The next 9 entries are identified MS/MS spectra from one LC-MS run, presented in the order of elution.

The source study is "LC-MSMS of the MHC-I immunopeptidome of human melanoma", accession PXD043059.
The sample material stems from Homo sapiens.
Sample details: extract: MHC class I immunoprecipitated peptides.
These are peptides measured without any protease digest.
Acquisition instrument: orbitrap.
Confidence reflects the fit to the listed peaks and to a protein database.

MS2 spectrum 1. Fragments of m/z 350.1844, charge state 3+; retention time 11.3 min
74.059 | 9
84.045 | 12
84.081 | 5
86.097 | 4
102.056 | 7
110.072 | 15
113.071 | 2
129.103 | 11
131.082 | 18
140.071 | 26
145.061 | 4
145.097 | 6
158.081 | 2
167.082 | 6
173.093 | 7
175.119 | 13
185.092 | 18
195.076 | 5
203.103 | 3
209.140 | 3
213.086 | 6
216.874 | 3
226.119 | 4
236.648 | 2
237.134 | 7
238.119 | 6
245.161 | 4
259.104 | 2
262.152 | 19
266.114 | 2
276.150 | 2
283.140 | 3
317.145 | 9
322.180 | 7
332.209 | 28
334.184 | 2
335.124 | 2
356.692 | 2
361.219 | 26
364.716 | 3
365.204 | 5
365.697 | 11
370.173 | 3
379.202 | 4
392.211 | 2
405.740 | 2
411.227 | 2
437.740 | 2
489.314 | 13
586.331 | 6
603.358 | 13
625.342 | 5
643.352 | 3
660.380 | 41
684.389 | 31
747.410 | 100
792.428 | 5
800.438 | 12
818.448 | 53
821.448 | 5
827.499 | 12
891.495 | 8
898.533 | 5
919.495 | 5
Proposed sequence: ETASGNKVSR
Confidence in the match: firm, 99%
PTMs: none
Order not fixed by the main ion series: none
What each peak is: 74.06 imm T, 84.05 imm E-H2O, 84.08 imm K-NH3, 102.06 a1, 145.06 internal-SG, 145.10 internal-TA-CO, 173.09 internal-TA, 175.12 y1, 203.10 a2, 213.09 b2-H2O, 236.65 y4-NH3++, 245.16 y4++, 259.10 internal-SGN, 262.15 y2, 317.15 internal-TASG, 322.18 y6-NH3++, 361.22 y3, 365.20 y7-H2O++, 365.70 y7-NH3++, 489.31 y4, 586.33 y5-NH3, 603.36 y5, 643.35 y6-NH3, 660.38 y6, 747.41 y7, 800.44 y8-H2O, 818.45 y8, 919.50 y9

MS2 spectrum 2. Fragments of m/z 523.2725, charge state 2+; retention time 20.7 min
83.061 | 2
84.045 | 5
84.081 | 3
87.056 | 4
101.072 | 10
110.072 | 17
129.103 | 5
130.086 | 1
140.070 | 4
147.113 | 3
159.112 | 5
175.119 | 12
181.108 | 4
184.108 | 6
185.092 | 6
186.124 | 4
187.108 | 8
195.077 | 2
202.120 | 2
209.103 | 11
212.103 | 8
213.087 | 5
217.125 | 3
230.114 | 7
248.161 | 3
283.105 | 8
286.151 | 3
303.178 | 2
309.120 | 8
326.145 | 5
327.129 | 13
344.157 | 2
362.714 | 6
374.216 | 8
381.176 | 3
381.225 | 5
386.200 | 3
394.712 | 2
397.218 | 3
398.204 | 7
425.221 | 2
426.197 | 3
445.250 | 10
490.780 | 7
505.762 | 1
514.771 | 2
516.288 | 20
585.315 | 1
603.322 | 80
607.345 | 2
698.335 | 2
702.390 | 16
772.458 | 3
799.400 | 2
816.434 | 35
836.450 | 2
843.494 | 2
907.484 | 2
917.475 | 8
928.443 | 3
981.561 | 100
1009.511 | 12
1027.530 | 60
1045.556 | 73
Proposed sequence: QTNVSAAAQR
Confidence in the match: firm, 99%
PTMs: none
Order not fixed by the main ion series: none
What each peak is: 84.05 imm Q-NH3, 87.06 imm N, 101.07 a1, 175.12 y1, 202.12 a2, 212.10 b2-H2O, 213.09 b2-NH3, 230.11 b2, 286.15 y2-NH3, 303.18 y2, 326.15 b3-H2O, 327.13 b3-NH3, 344.16 b3, 374.22 y3, 426.20 b4-NH3, 445.25 y4, 516.29 y5, 585.32 y6-H2O, 603.32 y6, 702.39 y7, 799.40 y8-NH3, 816.43 y8, 917.48 y9

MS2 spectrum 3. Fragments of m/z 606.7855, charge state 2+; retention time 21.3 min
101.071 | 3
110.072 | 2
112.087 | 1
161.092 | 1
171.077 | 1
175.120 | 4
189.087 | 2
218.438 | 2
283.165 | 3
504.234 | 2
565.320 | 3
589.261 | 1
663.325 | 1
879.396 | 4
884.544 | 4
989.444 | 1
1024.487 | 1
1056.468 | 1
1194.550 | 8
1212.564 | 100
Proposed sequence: STQSEDFSRR
Confidence in the match: good, 90%
PTMs: none
Order not fixed by the main ion series: S1-T2, Q3-D6, F7-R9
What each peak is: 101.07 imm Q, 112.09 imm R-NH3, 161.09 a2, 171.08 b2-H2O, 175.12 y1, 189.09 b2, 504.23 y8-NH3++, 565.32 y4, 663.33 y5-NH3, 879.40 y7-NH3, 1024.49 y8, 1212.56 prec

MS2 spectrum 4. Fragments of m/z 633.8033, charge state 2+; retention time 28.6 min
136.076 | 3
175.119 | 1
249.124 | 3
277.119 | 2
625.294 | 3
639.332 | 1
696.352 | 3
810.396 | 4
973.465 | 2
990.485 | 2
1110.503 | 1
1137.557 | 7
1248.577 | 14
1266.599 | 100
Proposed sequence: EFYNGPNRNR
Confidence in the match: good, 90%
PTMs: none
Order not fixed by the main ion series: Y3-N9
What each peak is: 136.08 imm Y, 175.12 y1, 249.12 a2, 277.12 b2, 625.29 prec-NH3++, 639.33 y5-NH3, 696.35 y6-NH3, 810.40 y7-NH3, 973.47 y8-NH3, 990.49 y8, 1137.56 y9, 1266.60 prec

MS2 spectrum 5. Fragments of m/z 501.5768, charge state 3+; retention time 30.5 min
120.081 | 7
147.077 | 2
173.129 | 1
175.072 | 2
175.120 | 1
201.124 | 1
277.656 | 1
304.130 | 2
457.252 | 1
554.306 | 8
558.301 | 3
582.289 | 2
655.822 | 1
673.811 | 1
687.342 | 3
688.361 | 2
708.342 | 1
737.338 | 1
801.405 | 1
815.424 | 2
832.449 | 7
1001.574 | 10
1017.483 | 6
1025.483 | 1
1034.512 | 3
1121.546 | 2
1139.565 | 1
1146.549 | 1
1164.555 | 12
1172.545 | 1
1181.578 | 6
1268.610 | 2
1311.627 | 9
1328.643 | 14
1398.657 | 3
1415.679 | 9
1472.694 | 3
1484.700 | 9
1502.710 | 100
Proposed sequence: SSFFSDRGSGSRGR
Confidence in the match: good, 90%
PTMs: none
Order not fixed by the main ion series: S5-D6, R7-G13
What each peak is: 120.08 imm F, 147.08 a2, 175.07 b2, 175.12 y1, 304.13 b3-H2O, 582.29 y11-H2O++, 655.82 y12-H2O++, 708.34 y13++, 815.42 y8-NH3, 832.45 y8, 1017.48 y10-NH3, 1034.51 y10, 1164.56 y11-NH3, 1181.58 y11, 1311.63 y12-NH3, 1328.64 y12, 1398.66 y13-NH3, 1415.68 y13, 1502.71 prec

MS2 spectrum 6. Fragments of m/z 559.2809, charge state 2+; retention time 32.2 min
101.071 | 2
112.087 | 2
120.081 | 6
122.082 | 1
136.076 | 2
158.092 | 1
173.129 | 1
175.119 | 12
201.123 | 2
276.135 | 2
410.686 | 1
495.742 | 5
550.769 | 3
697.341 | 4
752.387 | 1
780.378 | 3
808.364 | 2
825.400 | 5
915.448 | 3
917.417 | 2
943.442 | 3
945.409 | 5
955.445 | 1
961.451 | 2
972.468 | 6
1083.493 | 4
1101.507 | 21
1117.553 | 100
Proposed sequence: GAFQRGYYR
Confidence in the match: good, 90%
PTMs: none
Order not fixed by the main ion series: G1-F3, Q4-Y7
What each peak is: 101.07 a2, 112.09 imm R-NH3, 120.08 imm F, 136.08 imm Y, 158.09 y1-NH3, 175.12 y1, 276.14 b3, 550.77 prec-NH3++, 697.34 y5-NH3, 752.39 a7, 780.38 b7, 825.40 y6-NH3, 915.45 a8, 943.44 b8, 972.47 y7-NH3, 1117.55 prec

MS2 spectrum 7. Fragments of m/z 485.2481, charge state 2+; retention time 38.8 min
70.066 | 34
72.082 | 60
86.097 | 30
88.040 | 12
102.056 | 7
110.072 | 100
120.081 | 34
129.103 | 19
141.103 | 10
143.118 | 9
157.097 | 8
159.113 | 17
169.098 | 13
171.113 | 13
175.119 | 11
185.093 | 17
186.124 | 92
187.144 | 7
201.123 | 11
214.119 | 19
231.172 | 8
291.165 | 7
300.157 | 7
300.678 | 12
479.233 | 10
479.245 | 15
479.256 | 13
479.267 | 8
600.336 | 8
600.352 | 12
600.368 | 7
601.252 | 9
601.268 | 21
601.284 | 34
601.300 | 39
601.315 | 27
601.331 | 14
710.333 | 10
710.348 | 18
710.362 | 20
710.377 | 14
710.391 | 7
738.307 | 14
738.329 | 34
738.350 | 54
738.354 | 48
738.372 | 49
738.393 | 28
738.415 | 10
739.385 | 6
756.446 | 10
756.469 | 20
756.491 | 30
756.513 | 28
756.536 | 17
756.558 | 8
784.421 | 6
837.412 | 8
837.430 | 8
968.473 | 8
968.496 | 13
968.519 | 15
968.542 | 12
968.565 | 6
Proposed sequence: ETFITSSGK
Confidence in the match: good, 90%
PTMs: none
Order not fixed by the main ion series: E1-T2, F3-I4, T5-S6, S7-K9
What each peak is: 86.10 imm L/I, 102.06 a1, 120.08 imm F, 129.10 y1-H2O, 186.12 y2-H2O, 291.17 y3, 479.25 y5, 739.39 y7

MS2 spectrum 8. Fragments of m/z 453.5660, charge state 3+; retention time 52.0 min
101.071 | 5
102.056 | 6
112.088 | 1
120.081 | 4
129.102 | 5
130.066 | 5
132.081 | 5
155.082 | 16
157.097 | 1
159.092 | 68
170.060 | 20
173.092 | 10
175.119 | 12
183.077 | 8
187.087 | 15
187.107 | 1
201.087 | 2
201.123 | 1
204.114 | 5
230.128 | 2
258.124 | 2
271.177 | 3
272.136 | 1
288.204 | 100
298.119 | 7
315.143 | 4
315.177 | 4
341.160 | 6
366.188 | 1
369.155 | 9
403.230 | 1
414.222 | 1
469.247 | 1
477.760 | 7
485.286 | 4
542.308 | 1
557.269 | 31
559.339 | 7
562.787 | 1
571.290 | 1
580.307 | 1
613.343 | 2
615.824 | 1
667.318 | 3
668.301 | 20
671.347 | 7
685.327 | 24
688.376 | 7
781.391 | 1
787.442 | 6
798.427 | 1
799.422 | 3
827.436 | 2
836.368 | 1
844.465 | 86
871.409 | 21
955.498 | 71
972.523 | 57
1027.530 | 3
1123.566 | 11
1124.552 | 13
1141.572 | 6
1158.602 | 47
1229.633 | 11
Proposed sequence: EAWQGVERDLR
Confidence in the match: firm, 99%
PTMs: none
Order not fixed by the main ion series: E7-R8
What each peak is: 101.07 imm Q, 102.06 a1, 112.09 imm R-NH3, 129.10 internal-GV-CO, 157.10 internal-GV, 159.09 imm W, 173.09 a2, 175.12 y1, 183.08 b2-H2O, 201.09 b2, 230.13 internal-AW-CO, 258.12 internal-AW, 271.18 y2-NH3, 272.14 internal-RD, 288.20 y2, 315.14 internal-WQ, 369.16 b3-H2O, 403.23 y3, 414.22 y7-NH3++, 477.76 y8-H2O++, 542.31 y4-NH3, 571.29 y9-NH3++, 671.35 y5-NH3, 688.38 y5, 787.44 y6, 827.44 y7-NH3, 844.47 y7, 955.50 y8-NH3, 972.52 y8, 1141.57 y9-NH3, 1158.60 y9, 1229.63 y10

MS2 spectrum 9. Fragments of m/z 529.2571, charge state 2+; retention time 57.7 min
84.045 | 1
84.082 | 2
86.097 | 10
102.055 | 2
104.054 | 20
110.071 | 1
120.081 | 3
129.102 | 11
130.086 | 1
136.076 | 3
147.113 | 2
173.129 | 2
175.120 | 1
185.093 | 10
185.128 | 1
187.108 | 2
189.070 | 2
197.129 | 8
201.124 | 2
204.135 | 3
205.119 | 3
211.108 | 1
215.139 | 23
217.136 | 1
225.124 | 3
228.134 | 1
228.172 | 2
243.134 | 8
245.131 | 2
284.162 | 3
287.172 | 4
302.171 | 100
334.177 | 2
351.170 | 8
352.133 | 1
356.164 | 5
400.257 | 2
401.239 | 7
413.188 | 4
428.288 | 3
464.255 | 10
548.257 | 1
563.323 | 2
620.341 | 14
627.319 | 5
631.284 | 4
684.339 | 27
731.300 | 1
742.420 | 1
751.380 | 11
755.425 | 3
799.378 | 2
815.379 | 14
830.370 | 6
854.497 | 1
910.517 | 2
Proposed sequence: ELMGYIM(ox)GK
Confidence in the match: firm, 99%
PTMs: oxidation on M7
Order not fixed by the main ion series: E1-L2
What each peak is: 84.05 imm E-H2O, 84.08 imm K-NH3, 86.10 imm L/I, 102.06 a1, 104.05 imm M, 129.10 y1-H2O, 130.09 y1-NH3, 136.08 imm Y, 147.11 y1, 187.11 y2-NH3, 204.14 y2, 215.14 a2, 225.12 b2-H2O, 243.13 b2, 287.17 y3-CH4SO, 334.18 internal-GYI, 351.17 y3, 352.13 internal-MGY, 356.16 b3-H2O, 400.26 y4-CH4SO, 413.19 b4-H2O, 464.26 y4, 563.32 y5-CH4SO, 620.34 y6-CH4SO, 627.32 y5, 684.34 y6, 751.38 y7-CH4SO, 815.38 y7